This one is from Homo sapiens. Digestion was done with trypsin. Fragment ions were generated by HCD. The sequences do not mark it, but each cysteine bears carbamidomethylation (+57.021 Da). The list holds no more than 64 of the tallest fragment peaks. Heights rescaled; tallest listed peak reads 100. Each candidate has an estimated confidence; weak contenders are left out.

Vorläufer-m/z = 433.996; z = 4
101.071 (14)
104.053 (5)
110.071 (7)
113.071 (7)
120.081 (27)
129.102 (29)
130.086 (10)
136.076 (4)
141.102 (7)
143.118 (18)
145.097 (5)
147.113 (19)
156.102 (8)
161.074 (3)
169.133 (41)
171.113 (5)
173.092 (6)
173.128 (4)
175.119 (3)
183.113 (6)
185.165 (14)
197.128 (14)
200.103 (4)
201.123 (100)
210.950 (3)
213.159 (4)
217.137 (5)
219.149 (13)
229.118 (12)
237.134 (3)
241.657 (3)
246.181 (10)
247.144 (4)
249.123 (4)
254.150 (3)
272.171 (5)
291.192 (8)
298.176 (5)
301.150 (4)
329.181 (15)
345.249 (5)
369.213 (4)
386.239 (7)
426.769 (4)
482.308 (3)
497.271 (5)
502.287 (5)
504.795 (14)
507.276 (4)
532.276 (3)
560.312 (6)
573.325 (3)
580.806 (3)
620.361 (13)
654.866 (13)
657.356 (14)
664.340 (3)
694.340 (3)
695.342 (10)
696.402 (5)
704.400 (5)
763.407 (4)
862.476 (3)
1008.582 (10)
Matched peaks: 147.113 = y1+ +K; 246.181 = y2+ +V; 345.249 = y3+ +V; 173.128 = y3++; 482.308 = y4+ +H; 241.657 = y4++; 291.192 = y5++ +V; 696.402 = y6+ +D; 1008.582 = y9+ +PSK; 504.795 = y9++; 654.866 = y12++ +TAQ; 704.400 = y13++ +V; 502.287 = y14+++ +P; 229.118 = b2+ +DI; 129.102 = y1-H2O+; 130.086 = y1-NH3+; 560.312 = y10-NH3++; 201.123 = a2+; 298.176 = a3+; 301.150 = internal TAQ; 369.213 = internal PVTA; 497.271 = internal PVTAQ; 664.340 = internal PSKDVH; 101.071 = immonium Q; 110.071 = immonium H
Best candidate: DIPVTAQPSKDVHVVK (prob. 0.99)
Molecular formula: C77H129N21O24; Theoretical neutral mass: 1731.9519 Da; Explained intensity: 49%; Protein's organism: Homo sapiens; Measured neutral mass: 1731.955 Da; Order taken from the database: D1-I2, T5-Q7, P8-K10